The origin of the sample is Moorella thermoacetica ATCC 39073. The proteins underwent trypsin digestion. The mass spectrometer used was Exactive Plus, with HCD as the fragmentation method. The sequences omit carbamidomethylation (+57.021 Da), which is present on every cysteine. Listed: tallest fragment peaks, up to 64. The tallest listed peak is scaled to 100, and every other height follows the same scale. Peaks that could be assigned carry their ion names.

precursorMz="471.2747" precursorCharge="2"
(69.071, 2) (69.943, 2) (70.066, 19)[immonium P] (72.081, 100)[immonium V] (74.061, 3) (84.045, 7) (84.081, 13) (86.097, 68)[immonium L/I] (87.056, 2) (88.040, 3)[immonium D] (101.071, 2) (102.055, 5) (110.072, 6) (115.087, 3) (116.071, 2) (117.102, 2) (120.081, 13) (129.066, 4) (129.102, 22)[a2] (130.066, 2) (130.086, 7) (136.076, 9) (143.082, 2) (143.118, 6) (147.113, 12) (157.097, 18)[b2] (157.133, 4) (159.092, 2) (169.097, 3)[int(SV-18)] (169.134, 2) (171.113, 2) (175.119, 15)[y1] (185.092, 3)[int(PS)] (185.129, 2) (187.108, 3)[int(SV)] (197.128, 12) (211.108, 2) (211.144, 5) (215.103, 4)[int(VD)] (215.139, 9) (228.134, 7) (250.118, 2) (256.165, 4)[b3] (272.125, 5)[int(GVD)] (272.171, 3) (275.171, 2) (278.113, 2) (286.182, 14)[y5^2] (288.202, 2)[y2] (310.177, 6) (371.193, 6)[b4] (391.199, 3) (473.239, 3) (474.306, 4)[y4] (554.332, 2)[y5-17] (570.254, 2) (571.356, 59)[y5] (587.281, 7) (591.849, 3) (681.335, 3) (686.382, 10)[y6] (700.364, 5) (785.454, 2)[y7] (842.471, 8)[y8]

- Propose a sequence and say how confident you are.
  #1 VGVDPSVIR (confident)

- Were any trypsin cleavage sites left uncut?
  No missed cleavages.

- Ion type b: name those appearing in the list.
  b2, b3 and b4.

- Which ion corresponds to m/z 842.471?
  You are looking at y8 at m/z 842.471, which corresponds to the last 8 residues (GVDPSVIR), charge 1+.